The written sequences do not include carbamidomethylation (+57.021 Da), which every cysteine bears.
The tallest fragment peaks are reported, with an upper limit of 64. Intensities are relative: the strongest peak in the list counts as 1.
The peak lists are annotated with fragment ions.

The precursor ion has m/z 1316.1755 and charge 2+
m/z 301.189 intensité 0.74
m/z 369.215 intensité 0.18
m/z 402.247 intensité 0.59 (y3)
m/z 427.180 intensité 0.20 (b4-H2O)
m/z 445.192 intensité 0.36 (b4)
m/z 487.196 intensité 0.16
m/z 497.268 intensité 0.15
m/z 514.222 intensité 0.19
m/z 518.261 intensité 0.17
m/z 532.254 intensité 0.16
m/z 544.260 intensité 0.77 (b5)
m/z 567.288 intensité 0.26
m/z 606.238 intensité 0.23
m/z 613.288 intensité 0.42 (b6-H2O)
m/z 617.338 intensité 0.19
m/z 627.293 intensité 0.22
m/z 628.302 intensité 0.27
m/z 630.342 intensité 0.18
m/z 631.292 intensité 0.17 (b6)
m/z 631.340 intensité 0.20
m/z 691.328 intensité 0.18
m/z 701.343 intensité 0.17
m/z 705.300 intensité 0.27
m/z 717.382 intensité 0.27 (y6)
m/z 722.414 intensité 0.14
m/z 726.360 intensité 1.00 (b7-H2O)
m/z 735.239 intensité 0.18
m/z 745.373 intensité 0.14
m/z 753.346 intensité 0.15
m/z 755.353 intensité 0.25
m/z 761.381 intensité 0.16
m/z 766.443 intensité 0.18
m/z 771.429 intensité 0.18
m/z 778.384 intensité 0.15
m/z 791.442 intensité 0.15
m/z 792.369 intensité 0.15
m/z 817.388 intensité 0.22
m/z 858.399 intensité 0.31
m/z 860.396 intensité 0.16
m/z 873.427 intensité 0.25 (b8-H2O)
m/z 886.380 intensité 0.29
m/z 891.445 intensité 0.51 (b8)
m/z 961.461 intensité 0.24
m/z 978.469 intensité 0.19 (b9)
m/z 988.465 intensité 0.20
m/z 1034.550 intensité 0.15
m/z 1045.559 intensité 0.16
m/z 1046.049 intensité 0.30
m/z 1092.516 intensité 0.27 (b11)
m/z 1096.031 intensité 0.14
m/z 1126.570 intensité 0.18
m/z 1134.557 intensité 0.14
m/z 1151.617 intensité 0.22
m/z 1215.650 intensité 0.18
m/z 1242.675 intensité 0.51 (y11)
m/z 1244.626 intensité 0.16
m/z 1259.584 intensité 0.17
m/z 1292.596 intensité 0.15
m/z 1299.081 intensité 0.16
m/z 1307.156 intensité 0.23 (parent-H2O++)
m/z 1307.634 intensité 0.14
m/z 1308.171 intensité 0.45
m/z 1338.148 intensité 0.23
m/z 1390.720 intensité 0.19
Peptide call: SDEIVSIFSGGPSIPVTDLTDVLNR (fairly high)
PTMs: none; Elemental formula: C115H187N29O41; Bond coverage: 9 of 24; Measured neutral mass: 2630.336 Da; Stretches of unproven order: S1-I4, I7-F8, P12-I14, P15-L19, T20-V22, L23-R25

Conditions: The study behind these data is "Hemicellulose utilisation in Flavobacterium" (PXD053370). Sample origin: Flavobacterium sp. F52. Whole-cell proteomics of Flavobacterium strains grown on xyloglucan versus glucose as sole carbon source to identify the machinery for xyloglucan utilisation. Triplicate cultures were compared by label-free quantification, revealing an induced polysaccharide utilisation locus (XyGUL). Sample details: strain: DSM2064 (UW101); material: whole cells; medium: minimal A medium with glucose. enzyme=trypsin. Spectrometer: Orbitrap Fusion.